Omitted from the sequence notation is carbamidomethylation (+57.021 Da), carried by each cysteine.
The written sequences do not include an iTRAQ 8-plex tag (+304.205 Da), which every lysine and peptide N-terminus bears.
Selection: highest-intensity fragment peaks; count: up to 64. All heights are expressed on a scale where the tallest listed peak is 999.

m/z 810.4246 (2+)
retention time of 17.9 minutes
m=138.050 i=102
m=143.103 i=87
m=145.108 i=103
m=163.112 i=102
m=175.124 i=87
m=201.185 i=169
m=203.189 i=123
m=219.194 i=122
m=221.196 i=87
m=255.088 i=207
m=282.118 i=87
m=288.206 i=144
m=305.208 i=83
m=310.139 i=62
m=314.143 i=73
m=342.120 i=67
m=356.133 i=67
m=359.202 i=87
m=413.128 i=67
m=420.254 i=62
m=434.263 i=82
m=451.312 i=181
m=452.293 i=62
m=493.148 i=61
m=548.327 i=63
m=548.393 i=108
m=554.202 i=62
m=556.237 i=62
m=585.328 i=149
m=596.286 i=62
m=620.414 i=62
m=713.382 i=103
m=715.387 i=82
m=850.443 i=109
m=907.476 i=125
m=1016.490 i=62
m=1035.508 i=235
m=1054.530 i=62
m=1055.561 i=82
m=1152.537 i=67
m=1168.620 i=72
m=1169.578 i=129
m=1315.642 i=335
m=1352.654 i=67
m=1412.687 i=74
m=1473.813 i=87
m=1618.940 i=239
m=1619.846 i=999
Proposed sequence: FNFHGQPAELR
Probability correct: 99%
Mods: only the fixed ones; Molecular formula: C67[13C]7H110N21[15N]O19; Share of listed intensity explained: 37%; Cleavages seen: 5 of 10
Explained peaks:
305.208 whole tag
585.328 y5
713.382 b3
850.443 b4
907.476 b5
1035.508 b6
1054.530 y9
1315.642 b9-NH3
1619.846 p

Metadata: Material from Arachis hypogaea was analysed. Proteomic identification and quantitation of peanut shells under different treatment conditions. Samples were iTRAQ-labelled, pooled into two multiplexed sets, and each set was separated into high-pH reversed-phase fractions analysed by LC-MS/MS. Experimental condition: run type: fraction series; material: shell; extract: high-pH reversed-phase peptide fraction; itraq channels: mixed treatment conditions. Protein digestion was performed with trypsin. The instrument was TripleTOF 5600.